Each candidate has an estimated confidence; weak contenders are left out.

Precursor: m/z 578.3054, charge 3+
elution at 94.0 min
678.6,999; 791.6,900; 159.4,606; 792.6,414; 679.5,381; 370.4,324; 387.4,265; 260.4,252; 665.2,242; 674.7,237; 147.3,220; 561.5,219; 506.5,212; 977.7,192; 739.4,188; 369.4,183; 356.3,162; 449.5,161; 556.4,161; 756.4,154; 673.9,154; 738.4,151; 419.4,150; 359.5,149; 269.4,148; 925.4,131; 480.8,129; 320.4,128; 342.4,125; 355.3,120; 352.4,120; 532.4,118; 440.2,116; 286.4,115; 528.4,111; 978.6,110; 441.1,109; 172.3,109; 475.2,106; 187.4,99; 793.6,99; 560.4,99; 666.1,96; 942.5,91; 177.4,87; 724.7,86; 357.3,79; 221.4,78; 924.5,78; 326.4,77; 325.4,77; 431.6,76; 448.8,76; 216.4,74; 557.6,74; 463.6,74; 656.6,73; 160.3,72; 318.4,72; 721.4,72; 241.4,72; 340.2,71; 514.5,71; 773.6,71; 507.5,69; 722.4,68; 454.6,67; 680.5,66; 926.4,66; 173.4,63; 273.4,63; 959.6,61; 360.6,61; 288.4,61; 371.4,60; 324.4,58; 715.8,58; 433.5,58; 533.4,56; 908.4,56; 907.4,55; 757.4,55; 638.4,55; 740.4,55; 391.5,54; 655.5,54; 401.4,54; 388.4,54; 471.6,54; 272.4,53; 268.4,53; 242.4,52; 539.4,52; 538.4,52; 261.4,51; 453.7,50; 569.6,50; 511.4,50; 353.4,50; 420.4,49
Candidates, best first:
* GGGNTPGNTWLTAFVLK 99%
Precursor error: -0.0 ppm; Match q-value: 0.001; Neutral mass: 1731.894 Da; Termini: one end was not made by the enzyme
What each peak is:
147.3,y1
260.4,y2
359.5,y3
506.5,y4
678.6,y6
791.6,y7
977.7,y8
673.9,y12 2+
724.7,y13 2+
172.3,b3
286.4,b4
387.4,b5
655.5,b8
756.4,b9
942.5,b10
528.4,b11 2+
342.4,y3-NH3
560.4,y5-NH3
159.4,immonium W
388.4,b5 13C
507.5,y4 13C
679.5,y6 13C
757.4,b9 13C
792.6,y7 13C
978.6,y8 13C

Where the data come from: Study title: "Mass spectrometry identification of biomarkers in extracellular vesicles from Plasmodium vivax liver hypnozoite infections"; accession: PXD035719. Recorded for this sample: material: plasma extracellular vesicles. Proteolysis was carried out with trypsin. Recorded with HCD fragmentation (instrument: Orbitrap Fusion Lumos). Fragment masses are of low resolution, good to about 0.5 m/z.